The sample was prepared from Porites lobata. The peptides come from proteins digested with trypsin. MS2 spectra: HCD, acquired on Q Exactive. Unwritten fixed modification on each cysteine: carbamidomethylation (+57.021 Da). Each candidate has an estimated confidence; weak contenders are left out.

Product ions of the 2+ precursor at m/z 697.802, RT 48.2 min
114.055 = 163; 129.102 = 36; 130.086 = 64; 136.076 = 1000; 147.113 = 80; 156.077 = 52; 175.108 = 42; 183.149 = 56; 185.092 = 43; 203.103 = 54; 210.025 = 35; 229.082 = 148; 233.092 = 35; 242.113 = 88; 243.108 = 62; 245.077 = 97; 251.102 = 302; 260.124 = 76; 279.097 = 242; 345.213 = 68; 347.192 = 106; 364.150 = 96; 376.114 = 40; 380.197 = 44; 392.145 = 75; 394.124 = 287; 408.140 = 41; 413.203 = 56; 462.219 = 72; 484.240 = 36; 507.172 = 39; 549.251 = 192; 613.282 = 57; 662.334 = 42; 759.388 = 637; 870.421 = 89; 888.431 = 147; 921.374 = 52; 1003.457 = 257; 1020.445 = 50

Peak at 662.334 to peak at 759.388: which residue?
The gap comes to 97.054. The residue that fits is proline (P), residue mass 97.053.

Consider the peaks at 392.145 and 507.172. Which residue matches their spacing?
The gap equals 115.027 and corresponds to aspartate (D), which has a residue mass of 115.027.

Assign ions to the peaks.
114.055	b(1)+
129.102	y(1)-H2O+
130.086	y(1)-NH3+
136.076	Imm-Y
147.113	y(1)+
229.082	b(2)+
245.077	int DE
251.102	int DY-CO
279.097	int DY
347.192	y(3)+
364.150	a(3)+
380.197	y(7)++
392.145	b(3)+
394.124	int DYD
408.140	int YDE
413.203	int PISD
462.219	y(4)+
484.240	int PISDA
507.172	b(4)+
549.251	y(5)+
613.282	int PISDAE
662.334	y(6)+
759.388	y(7)+
870.421	y(8)-H2O+
888.431	y(8)+
1003.457	y(9)+

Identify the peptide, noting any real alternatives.
1) (ac)-ADYDEPISDAEK | confident, 99%